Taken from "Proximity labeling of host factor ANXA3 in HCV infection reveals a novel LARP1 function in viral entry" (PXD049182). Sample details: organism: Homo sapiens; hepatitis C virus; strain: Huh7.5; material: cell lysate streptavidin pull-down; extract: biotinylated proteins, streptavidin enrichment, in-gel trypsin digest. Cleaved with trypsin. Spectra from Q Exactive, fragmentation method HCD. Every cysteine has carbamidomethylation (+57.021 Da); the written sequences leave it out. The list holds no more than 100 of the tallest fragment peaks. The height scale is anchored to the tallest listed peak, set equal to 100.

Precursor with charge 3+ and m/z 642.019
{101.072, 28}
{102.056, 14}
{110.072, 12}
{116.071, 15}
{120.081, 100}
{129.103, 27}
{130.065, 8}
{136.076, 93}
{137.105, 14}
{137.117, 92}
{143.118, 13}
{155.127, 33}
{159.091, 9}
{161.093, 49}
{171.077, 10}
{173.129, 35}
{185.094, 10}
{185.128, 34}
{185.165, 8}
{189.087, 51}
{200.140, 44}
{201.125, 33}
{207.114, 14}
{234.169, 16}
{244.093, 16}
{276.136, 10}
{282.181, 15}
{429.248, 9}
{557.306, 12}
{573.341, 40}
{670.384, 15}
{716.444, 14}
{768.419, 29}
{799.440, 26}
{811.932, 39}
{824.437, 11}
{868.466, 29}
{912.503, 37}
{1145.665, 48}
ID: TSLSFQDPK[Label:13C(6)15N(2)]LELQFPR[Label:13C(6)15N(4)]
Match confidence: secure, 99%
Other contenders: -
PTMs: a heavy SILAC label on K9 and a heavy SILAC label on R16; Chemical formula: C75[13C]12H136N16[15N]6O26; Calculated monoisotopic mass: 1923.0221 Da; Matched intensity: 63%; Source protein: Nestin (NES, P48681); Location: 322-337
Peak annotations: 101.07 (immonium Q), 102.06 (immonium E), 120.08 (immonium F), 161.09 (a2), 171.08 (b2-H2O), 173.13 (int SL-CO), 185.13 (y1), 189.09 (b2), 201.13 (int SL), 234.17 (int PK[Label:13C(6)15N(2)]), 244.09 (int QD), 276.14 (int FQ), 282.18 (y2), 429.25 (y3), 557.31 (y4), 573.34 (y9(2+)), 670.38 (y5), 768.42 (y12(2+)), 799.44 (y6), 811.93 (y13(2+)), 868.47 (y14(2+)), 912.50 (y7), 1145.67 (y9)